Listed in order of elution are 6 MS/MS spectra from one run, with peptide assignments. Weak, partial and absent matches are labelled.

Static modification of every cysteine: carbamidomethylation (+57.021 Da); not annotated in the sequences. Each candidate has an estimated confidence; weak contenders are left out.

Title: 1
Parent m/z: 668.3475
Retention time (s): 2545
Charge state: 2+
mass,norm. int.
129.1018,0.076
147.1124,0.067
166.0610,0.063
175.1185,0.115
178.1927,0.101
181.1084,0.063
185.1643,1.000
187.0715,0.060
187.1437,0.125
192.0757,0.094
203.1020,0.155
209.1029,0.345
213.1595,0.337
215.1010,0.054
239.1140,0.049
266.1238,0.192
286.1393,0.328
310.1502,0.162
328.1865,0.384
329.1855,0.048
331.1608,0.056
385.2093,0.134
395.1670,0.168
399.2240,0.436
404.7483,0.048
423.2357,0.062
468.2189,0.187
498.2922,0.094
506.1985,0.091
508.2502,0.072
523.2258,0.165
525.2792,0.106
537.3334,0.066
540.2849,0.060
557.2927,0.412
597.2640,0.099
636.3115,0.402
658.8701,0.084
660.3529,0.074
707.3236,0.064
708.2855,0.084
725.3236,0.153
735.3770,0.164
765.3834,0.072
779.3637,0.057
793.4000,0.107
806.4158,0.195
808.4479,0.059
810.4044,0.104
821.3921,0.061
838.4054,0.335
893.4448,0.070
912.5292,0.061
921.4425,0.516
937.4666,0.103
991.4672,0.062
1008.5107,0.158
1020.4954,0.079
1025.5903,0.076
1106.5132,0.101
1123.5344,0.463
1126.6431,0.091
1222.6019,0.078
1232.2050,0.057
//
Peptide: IVDAVIQEHQPS (confident, 99%)
Peak identities: 185.1643 is a2 | 187.0715 is int. DA | 203.1020 is y2 | 213.1595 is b2 | 215.1010 is int. VD | 266.1238 is int. HQ | 286.1393 is int. VDA | 328.1865 is b3 | 331.1608 is y3 | 385.2093 is int. VDAV | 395.1670 is int. QEH | 399.2240 is b4 | 468.2189 is y4 | 498.2922 is b5 | 508.2502 is int. IQEH | 523.2258 is int. QEHQ | 597.2640 is y5 | 725.3236 is y6 | 838.4054 is y7 | 937.4666 is y8 | 1008.5107 is y9 | 1106.5132 is y10-NH3 | 1123.5344 is y10 | 1222.6019 is y11

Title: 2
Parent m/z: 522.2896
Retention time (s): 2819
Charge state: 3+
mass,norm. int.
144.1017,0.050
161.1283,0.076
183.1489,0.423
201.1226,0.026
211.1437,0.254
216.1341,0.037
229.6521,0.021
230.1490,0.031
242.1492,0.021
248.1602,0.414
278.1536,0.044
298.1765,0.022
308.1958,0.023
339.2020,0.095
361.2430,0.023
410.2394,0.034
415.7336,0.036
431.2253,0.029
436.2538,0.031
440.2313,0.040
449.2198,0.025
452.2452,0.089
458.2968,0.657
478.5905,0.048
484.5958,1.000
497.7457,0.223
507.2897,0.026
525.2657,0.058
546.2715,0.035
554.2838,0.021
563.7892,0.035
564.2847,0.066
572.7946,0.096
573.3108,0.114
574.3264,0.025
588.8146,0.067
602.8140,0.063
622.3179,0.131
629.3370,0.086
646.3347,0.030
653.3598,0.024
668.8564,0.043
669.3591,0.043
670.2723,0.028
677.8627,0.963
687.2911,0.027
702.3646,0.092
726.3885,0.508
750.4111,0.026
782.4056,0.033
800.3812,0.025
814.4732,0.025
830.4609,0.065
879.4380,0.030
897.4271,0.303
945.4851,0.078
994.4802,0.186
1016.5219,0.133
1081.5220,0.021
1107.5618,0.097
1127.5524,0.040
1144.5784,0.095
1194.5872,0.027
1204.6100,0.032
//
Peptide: no peptide assigned

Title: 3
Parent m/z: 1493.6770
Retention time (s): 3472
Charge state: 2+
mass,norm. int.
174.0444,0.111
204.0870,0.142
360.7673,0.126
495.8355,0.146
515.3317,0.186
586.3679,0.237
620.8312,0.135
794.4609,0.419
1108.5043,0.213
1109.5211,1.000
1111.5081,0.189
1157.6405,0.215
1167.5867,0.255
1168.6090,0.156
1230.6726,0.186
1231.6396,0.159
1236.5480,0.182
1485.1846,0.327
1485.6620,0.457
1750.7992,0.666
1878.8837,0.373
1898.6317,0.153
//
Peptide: SLNKEEMEFQPNQEDEEDAHAGIIGR (possible, 60%); alternatively other (possible, 40%)
Peak identities: 515.3317 is y5 | 586.3679 is y6 | 794.4609 is y8 | 1108.5043 is b9 | 1167.5867 is y11 | 1236.5480 is b10 | 1485.1846 is precursor-NH3++ | 1750.7992 is y16 | 1878.8837 is y17

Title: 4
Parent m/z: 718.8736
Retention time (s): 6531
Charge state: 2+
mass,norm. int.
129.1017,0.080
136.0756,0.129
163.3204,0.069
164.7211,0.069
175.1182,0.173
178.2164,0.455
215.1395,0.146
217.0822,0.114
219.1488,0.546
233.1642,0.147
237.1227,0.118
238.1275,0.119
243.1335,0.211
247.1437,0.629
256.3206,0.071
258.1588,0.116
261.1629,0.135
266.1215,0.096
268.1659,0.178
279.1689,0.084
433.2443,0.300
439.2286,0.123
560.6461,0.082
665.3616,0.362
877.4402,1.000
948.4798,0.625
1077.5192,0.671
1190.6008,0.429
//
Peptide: VFIEAPDFETLR (confident, 99%)
Peak identities: 175.1182 is y1 | 215.1395 is int. TL | 219.1488 is a2 | 243.1335 is int. IE | 247.1437 is b2 | 439.2286 is y7++ | 665.3616 is y5 | 877.4402 is y7 | 948.4798 is y8 | 1077.5192 is y9 | 1190.6008 is y10

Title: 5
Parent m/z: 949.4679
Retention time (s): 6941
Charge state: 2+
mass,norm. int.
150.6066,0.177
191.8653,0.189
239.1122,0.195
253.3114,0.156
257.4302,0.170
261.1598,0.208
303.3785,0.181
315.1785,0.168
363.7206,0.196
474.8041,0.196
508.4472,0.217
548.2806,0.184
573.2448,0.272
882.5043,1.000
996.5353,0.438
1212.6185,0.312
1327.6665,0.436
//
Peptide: IFFYDSENPPASE[+14.0157]VLR (unlikely, 30%); alternatively IFFYDSENPPASEVLR[+14.0157] (unlikely, 10%); alternatively other (possible, 60%)
Too few site-determining ions to place the modification firmly.
Peak identities, taking the likeliest candidate: 261.1598 is b2 | 882.5043 is y8 | 996.5353 is y9 | 1212.6185 is y11 | 1327.6665 is y12

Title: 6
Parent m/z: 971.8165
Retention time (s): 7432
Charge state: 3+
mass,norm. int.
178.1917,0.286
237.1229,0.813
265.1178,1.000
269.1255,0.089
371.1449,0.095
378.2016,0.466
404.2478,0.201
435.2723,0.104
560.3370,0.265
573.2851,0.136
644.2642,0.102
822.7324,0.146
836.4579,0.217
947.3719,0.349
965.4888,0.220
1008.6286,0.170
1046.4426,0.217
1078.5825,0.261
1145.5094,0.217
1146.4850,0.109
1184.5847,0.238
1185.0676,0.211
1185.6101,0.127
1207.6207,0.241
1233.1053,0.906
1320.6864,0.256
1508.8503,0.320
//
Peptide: TYIAPPGNYDTSDVVLELEFEGVKEK (probable, 90%)
Peak identities: 237.1229 is a2 | 265.1178 is b2 | 269.1255 is int. PGN | 378.2016 is b3 | 404.2478 is y3 | 560.3370 is y5 | 644.2642 is int. PPGNYD | 836.4579 is y7 | 965.4888 is y8 | 1078.5825 is y9 | 1184.5847 is y21++ | 1207.6207 is y10 | 1233.1053 is y22++ | 1320.6864 is y11

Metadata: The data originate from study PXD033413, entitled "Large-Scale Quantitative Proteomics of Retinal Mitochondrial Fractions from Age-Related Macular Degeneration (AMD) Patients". This one is from Homo sapiens. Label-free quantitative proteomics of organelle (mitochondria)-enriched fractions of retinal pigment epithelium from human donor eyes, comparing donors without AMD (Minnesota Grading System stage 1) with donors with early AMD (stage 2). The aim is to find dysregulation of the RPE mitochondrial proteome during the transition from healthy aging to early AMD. Experimental condition: material: retinal pigment epithelium, organelle-enriched fraction; clinical group: early AMD (Minnesota Grading System stage 2). Digestion was done with trypsin. Analysis was carried out on Orbitrap Fusion Lumos.